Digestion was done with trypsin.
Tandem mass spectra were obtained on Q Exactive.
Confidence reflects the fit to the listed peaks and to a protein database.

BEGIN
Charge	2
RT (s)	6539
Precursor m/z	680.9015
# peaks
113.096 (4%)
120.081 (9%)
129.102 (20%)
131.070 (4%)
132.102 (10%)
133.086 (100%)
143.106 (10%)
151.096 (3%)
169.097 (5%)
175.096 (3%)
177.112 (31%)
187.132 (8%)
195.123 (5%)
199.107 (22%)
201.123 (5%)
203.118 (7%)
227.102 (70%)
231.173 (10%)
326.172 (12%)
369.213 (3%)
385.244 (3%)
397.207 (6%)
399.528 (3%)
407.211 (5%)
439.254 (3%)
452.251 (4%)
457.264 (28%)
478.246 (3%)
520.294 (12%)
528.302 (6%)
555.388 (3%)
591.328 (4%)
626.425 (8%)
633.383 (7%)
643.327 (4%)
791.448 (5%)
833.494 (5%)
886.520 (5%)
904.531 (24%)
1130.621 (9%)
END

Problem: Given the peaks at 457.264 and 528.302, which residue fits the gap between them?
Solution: The gap equals 71.038 and corresponds to alanine (A), which has a residue mass of 71.037.

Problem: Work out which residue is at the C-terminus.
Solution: That is leucine or isoleucine (L/I).

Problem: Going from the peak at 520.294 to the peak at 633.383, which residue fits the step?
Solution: Peak-to-peak difference 113.089; matches leucine or isoleucine (L/I), residue mass 113.084.

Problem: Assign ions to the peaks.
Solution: [(132.102, "y(1) +L"), (231.173, "y(2) +V"), (457.264, "y(4) +PE"), (528.302, "y(5) +A"), (407.211, "b(3) +FMK"), (520.294, "b(4) +I"), (633.383, "b(5) +I"), (833.494, "b(7) +SL"), (904.531, "b(8) +A"), (1130.621, "b(10) +PE"), (439.254, "y(4)-H2O"), (886.520, "b(8)-H2O"), (326.172, "internal PEV"), (369.213, "internal SLAP"), (385.244, "internal ISLA"), (397.207, "internal APEV"), (120.081, "imm(F)")]

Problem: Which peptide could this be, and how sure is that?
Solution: FMKIISLAPEVL [0.99]

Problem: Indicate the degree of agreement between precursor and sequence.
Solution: The calculated m/z comes out at 680.8991, for an error of +3.6 ppm.

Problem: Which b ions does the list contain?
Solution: b3, b4, b5, b7, b8 and b10.